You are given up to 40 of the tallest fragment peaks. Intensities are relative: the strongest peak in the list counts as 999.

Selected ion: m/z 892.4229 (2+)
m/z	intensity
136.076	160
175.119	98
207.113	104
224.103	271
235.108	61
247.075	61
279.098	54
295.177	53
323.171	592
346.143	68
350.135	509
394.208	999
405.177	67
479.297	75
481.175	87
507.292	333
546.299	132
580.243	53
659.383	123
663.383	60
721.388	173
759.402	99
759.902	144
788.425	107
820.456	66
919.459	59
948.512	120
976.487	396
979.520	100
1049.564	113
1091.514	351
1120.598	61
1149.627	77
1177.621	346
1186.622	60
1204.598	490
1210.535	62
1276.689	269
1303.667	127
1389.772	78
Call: AYDMVLN(deam)GMELGGGSIR
Match confidence: 99%
Mods: deamidation on N7; Mass error: +1.8 ppm; Explained intensity: 40%; Cleavages seen: 11 of 16; From protein: Aspartate--tRNA(Asp/Asn) ligase (aspS, A0A857DHC8); Protein's organism: Dehalobacter restrictus
Peak assignments: 350.135 (b3); 1204.598 (y12); 976.487 (y10); 1091.514 (y11); 136.076 (immonium Y); 546.299 (y6); 1303.667 (y13); 659.383 (y7); 788.425 (y8); 207.113 (a2); 175.119 (y1); 481.175 (b4); 346.143 (int DMV); 235.108 (b2); 919.459 (y9); 580.243 (b5)

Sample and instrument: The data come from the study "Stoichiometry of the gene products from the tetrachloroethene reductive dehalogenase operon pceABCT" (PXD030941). The sample analysed here came from Dehalobacter restrictus. The digesting enzyme was trypsin. Instrument: Orbitrap Exploris 480; fragmentation: HCD.